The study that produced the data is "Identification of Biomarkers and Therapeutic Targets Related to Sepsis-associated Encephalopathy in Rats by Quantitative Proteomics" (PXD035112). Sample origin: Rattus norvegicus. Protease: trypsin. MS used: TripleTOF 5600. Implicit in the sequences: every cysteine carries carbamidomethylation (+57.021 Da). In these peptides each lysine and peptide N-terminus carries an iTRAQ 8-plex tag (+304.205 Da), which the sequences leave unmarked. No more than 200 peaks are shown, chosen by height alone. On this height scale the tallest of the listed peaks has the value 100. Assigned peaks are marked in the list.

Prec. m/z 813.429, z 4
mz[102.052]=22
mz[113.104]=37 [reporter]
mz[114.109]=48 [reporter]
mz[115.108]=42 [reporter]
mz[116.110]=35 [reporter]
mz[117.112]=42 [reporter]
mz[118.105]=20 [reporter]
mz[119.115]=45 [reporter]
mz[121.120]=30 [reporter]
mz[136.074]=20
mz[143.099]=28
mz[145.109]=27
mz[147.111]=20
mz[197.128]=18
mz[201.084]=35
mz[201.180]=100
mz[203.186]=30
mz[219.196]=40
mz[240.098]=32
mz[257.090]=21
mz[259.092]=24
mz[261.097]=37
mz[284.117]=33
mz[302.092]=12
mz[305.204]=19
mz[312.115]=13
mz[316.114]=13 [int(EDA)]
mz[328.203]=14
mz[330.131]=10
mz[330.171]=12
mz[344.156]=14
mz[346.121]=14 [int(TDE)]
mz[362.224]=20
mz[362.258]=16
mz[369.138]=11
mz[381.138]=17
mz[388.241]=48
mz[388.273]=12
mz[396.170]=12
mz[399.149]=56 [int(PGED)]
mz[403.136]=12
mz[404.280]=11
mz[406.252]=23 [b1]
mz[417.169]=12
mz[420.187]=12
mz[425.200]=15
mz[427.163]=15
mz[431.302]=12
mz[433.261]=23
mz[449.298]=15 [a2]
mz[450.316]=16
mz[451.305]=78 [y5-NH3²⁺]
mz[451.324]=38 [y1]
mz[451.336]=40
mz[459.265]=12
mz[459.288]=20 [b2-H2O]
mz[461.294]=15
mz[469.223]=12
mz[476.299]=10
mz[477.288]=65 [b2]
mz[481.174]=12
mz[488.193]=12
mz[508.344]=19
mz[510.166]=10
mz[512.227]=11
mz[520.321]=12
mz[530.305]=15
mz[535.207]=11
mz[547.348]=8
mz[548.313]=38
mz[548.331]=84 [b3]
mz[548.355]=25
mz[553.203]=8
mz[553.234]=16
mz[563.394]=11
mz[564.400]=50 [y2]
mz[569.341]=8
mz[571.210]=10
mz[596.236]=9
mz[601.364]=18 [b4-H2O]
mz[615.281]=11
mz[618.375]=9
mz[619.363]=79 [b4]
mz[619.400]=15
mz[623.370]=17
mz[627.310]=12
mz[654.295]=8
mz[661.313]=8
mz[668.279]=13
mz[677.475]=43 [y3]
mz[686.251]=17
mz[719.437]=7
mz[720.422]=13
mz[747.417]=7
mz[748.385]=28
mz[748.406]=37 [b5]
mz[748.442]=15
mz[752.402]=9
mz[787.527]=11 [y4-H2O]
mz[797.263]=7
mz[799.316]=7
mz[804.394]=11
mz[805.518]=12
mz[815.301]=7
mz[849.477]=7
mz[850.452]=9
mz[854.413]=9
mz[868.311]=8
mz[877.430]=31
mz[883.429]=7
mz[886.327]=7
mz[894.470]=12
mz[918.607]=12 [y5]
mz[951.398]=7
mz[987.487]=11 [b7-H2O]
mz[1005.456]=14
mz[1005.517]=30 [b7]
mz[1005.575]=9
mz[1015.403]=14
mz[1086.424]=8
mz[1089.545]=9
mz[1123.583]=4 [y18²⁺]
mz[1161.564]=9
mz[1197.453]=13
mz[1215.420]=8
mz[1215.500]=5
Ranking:
  TAAAEEQPGEDATDEAEAEIIQLLK, highly likely
Molecular formula: C125[13C]14H228N34[15N]2O52
Monoisotopic mass: 3249.6714 Da
Explained intensity: 39%
Organism: Rattus norvegicus
Observed mass: 3249.687 Da
Stretches of unproven order: E6-Q7, P8-I20, I21-Q22